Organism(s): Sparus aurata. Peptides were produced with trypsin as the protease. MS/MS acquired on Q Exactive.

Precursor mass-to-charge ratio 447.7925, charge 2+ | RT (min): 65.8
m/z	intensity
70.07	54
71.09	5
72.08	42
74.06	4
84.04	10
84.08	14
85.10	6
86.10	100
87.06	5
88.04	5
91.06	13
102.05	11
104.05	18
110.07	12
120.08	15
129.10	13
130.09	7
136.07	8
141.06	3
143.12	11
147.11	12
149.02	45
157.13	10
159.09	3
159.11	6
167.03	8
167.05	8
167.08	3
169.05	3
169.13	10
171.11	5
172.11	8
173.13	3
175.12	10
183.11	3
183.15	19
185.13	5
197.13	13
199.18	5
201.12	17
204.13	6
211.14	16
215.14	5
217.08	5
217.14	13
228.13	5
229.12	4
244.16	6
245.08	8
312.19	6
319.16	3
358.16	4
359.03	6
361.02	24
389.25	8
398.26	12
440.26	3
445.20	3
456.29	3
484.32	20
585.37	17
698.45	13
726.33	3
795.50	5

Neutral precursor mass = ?
From (m/z − 1.00728) × 2 we get 893.570 Da.

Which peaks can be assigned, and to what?
m/z 70.07: immonium P
m/z 72.08: immonium V
m/z 74.06: immonium T
m/z 86.10: immonium L/I
m/z 169.13: a2+
m/z 175.12: y1+
m/z 183.15: internal PL-CO
m/z 197.13: b2+
m/z 211.14: internal PL
m/z 215.14: internal LT
m/z 312.19: internal PLT
m/z 389.25: y7-H2O++
m/z 398.26: y7++
m/z 484.32: y4+
m/z 585.37: y5+
m/z 698.45: y6+
m/z 795.50: y7+

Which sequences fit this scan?
VPLTPVLR
Probability correct: 99%
Other contenders: -

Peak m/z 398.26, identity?
mz=398.26; ion=y7++; description=the last 7 residues (PLTPVLR), charge 2+

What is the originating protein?
Calcium-transporting ATPase (ATP2A3, A0A671TVP8), residues 526 to 533.

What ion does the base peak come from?
m/z 86.10 is identified as immonium L/I, representing the immonium ion of leucine or isoleucine.

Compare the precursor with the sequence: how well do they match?
By calculation the m/z is 447.7922, which means an error of +0.7 ppm.